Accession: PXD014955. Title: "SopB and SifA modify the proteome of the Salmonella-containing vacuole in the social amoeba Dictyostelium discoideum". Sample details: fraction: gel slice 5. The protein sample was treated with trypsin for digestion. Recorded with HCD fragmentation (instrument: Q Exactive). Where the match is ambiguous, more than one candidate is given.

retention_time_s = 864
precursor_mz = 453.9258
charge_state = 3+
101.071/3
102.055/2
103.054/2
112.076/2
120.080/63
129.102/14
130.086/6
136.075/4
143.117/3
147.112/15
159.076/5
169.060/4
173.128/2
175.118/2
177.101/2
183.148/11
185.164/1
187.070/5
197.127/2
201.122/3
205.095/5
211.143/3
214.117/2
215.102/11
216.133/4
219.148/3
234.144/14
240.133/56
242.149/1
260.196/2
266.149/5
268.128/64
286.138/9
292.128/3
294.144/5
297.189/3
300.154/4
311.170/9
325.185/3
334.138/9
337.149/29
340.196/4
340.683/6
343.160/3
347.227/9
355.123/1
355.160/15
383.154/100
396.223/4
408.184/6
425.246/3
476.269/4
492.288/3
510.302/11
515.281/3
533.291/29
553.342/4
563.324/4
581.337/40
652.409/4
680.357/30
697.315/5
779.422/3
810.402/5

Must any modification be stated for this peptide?
Nope.

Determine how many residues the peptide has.
Number of residues: 14.

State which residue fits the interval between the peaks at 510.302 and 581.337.
The separation is 71.035, consistent with alanine (A) at residue mass 71.037.

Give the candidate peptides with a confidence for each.
- KGPGLGAVFGELSK - 0.99

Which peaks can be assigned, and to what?
y1 147.112 | y2 234.144 | y3 347.227 | y4 476.269 | y5 533.291 | y6 680.357 | y6²⁺ 340.683 | y7 779.422 | b4 340.196 | b6 510.302 | b7 581.337 | y1-H2O 129.102 | y1-NH3 130.086 | y2-H2O 216.133 | y5-H2O 515.281 | b3-NH3 266.149 | b6-H2O 492.288 | b7-H2O 563.324 | a7 553.342 | LGA internal 242.149 | GEL internal 300.154 | GPGL internal 325.185 | FGE internal 334.138 | PGLGA internal 396.223 | immonium E 102.055 | immonium F 120.080

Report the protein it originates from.
Adenylyl cyclase-associated protein (cap, P54654, Dictyostelium discoideum), residues 251 to 264.

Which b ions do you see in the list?
b4, b6 and b7.

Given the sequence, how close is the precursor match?
Taking 453.9259 as the calculated m/z, the error equals -0.2 ppm.